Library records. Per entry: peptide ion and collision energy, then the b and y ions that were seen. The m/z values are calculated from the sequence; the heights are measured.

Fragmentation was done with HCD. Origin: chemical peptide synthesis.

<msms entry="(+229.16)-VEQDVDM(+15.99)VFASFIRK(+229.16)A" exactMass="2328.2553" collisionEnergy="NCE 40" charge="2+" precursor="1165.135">
<mz_array>329.239 447.313 458.281 584.856 586.340 603.414 701.367 716.498 800.435 863.566 915.462 950.598 1021.636 1168.704 1267.772</mz_array>
<intensity_array>70 21 61 6 18 5 100 6 19 15 66 13 8 13 12</intensity_array>
<label>"b1" "y2" "b2" "y8(2+)" "b3" "y3" "b4" "y4" "b5" "y5" "b6" "y6" "y7" "y8" "y9"</label>
</msms>

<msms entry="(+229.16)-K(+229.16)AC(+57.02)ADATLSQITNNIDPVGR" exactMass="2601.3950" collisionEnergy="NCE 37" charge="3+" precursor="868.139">
<mz_array>175.119 232.140 294.218 329.736 331.209 409.752 428.262 445.270 502.784 538.302 543.289 587.428 588.826 645.368 656.373 658.465 688.884 752.913 770.416 809.455 818.496 859.979 884.458 985.506 1004.560 1075.597 1098.590 1176.645 1214.649 1226.649 1289.729 1313.681 1376.761 1426.765 1527.812</mz_array>
<intensity_array>32 5 1 2 2 5 100 5 68 23 7 5 47 24 4 2 25 18 6 6 4 9 9 23 12 6 11 8 4 4 2 11 5 3 2</intensity_array>
<label>"y1" "y2" "b1(2+)" "b2(2+)" "y3" "b3(2+)" "y4" "b4(2+)" "b5(2+)" "b6(2+)" "y5" "b1" "b7(2+)" "b8(2+)" "y6" "b2" "b9(2+)" "b10(2+)" "y7" "b11(2+)" "b3" "b12(2+)" "y8" "y9" "b5" "b6" "y10" "b7" "b19(2+)" "y11" "b8" "y12" "b9" "y13" "y14"</label>
</msms>

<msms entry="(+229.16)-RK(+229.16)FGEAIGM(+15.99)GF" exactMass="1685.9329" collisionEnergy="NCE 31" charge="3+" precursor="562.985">
<mz_array>166.086 223.108 370.143 372.268 427.165 474.313 538.834 574.353 630.895 659.406 732.924 761.434 1147.699</mz_array>
<intensity_array>31 29 3 1 1 1 20 37 35 100 43 23 1</intensity_array>
<label>"y1" "y2" "y3" "b2(2+)" "y4" "b4(2+)" "b5(2+)" "b6(2+)" "b7(2+)" "b8(2+)" "b9(2+)" "b10(2+)" "b6"</label>
</msms>

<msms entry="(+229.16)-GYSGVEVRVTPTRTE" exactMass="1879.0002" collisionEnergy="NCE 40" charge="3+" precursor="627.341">
<mz_array>148.060 249.108 287.192 302.158 405.209 450.255 480.267 506.257 529.801 537.287 539.298 588.832 594.308 603.310 639.356 672.367 693.377 704.357 715.884 738.406 797.415 803.426 822.419 921.488</mz_array>
<intensity_array>14 18 11 7 4 12 4 4 100 9 23 5 66 41 23 5 45 26 7 15 11 30 66 5</intensity_array>
<label>"y1" "y2" "b1" "y5(2+)" "y3" "b2" "y8(2+)" "y4" "y9(2+)" "b3" "b8(2+)" "b9(2+)" "b4" "y5" "b10(2+)" "y12(2+)" "b5" "y6" "y13(2+)" "b12(2+)" "y14(2+)" "y7" "b6" "b7"</label>
</msms>

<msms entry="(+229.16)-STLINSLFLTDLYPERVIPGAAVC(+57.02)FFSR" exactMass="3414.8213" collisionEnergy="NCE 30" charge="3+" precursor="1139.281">
<mz_array>175.119 262.151 317.202 418.250 531.334 556.271 644.418 740.398 758.461 815.387 845.493 853.446 934.977 958.577 991.519 1049.033 1099.557 1105.646 1111.535 1153.154 1218.729 1224.619 1229.633 1265.710 1286.175 1301.228 1319.777 1323.688 1386.713 1434.804 1443.255 1499.797 1547.888 1550.320 1621.362 1710.952</mz_array>
<intensity_array>10 2 12 12 24 5 24 17 10 2 11 9 4 14 100 5 6 12 23 17 6 5 9 3 5 3 3 5 16 33 8 4 3 6 3 4</intensity_array>
<label>"y1" "y2" "b1" "b2" "b3" "y10(2+)" "b4" "y13(2+)" "b5" "y6" "b6" "y15(2+)" "y16(2+)" "b7" "y17(2+)" "y18(2+)" "y19(2+)" "b8" "y10" "b18(2+)" "b9" "y11" "y21(2+)" "b21(2+)" "y22(2+)" "b22(2+)" "b10" "y12" "y24(2+)" "b11" "y25(2+)" "y26(2+)" "b12" "y27(2+)" "b27(2+)" "b13"</label>
</msms>

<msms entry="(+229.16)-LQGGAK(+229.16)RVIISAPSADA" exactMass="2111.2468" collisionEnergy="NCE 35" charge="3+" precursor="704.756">
<mz_array>205.082 276.119 343.254 363.151 460.204 471.313 507.329 531.241 585.380 634.914 656.393 691.456 747.998 791.514 821.478 827.032 875.559 885.507 919.075 954.593 1012.107</mz_array>
<intensity_array>100 12 31 6 78 16 4 8 10 8 6 27 20 63 4 57 4 6 29 10 4</intensity_array>
<label>"y2" "y3" "b1" "y4" "y5" "b2" "b6(2+)" "y6" "b7(2+)" "b8(2+)" "b5" "b9(2+)" "b10(2+)" "b11(2+)" "y15(2+)" "b12(2+)" "b13(2+)" "y16(2+)" "b14(2+)" "b15(2+)" "b16(2+)"</label>
</msms>

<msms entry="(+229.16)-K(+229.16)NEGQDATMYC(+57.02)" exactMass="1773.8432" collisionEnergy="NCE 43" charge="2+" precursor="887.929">
<mz_array>179.048 342.112 508.300 565.814 587.428 601.333 651.856 701.471 830.514 887.535 1015.594 1130.621 1201.658 1302.705</mz_array>
<intensity_array>29 11 9 100 7 22 8 3 4 3 2 10 2 1</intensity_array>
<label>"y1" "y2" "b5(2+)" "b6(2+)" "b1" "b7(2+)" "b8(2+)" "b2" "b3" "b4" "b5" "b6" "b7" "b8"</label>
</msms>

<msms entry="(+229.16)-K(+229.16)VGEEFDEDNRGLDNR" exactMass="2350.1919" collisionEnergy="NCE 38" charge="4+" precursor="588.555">
<mz_array>175.119 289.162 294.218 343.752 365.701 372.263 404.189 422.723 436.784 480.236 501.305 517.273 544.758 574.294 574.839 587.428 593.309 612.316 632.353 650.011 675.805 688.353 696.874 726.367 740.327 754.388 811.409 833.359 882.893</mz_array>
<intensity_array>12 100 7 4 1 4 4 68 12 4 22 2 13 14 7 3 3 2 43 2 2 44 10 5 1 38 3 2 2</intensity_array>
<label>"y1" "y2" "b1(2+)" "b2(2+)" "y6(2+)" "b3(2+)" "y3" "y7(2+)" "b4(2+)" "y8(2+)" "b5(2+)" "y4" "y9(2+)" "y5" "b6(2+)" "b1" "b11(3+)" "b12(3+)" "b7(2+)" "b13(3+)" "y11(2+)" "b14(3+)" "b8(2+)" "b15(3+)" "y12(2+)" "b9(2+)" "b10(2+)" "y14(2+)" "y15(2+)"</label>
</msms>